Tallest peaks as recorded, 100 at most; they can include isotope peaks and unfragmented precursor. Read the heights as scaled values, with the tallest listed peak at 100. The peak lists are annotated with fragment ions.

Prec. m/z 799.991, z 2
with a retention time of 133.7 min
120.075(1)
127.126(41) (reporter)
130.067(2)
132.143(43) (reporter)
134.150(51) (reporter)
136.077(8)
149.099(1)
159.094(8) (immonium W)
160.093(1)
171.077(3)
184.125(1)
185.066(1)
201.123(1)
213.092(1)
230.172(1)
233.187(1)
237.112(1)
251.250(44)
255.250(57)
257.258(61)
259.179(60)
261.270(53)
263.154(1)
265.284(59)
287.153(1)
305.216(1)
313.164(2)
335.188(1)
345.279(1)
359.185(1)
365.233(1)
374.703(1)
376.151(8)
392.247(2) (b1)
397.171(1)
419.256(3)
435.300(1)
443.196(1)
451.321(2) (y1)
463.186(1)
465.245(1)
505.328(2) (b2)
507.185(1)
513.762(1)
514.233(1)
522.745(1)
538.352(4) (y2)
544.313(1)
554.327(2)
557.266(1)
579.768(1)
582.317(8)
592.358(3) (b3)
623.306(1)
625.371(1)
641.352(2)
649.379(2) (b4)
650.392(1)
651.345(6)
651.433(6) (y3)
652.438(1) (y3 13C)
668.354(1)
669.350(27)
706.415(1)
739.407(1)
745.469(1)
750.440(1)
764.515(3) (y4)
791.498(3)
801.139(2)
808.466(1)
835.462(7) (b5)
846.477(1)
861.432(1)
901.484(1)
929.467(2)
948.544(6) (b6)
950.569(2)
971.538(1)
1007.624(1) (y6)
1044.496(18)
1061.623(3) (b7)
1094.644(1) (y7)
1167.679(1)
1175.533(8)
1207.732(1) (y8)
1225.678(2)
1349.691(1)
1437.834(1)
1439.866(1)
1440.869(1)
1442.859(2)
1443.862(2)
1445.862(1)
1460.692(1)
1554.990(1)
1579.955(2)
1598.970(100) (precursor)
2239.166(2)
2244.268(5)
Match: (tmtpro)-SLSGWILSK(tmtpro)
Chance of being right: 0.90
Elemental formula: C62[13C]14H125N13[15N]4O19
Calculated monoisotopic mass: 1597.9689 Da
Matched intensity: 37%
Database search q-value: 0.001
Precursor neutral mass: 1597.967 Da
Termini: one end was not made by the enzyme
Order not shown by the fragments: none

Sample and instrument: The sample is from Cricetulus griseus. Conditions of this sample: run type: fraction series; strain: CHO-K1 GS; material: cells; extract: tryptic peptides, high pH reversed-phase fraction; fraction: fraction 4. Digestion enzyme: trypsin. Source instrument: timsTOF Pro.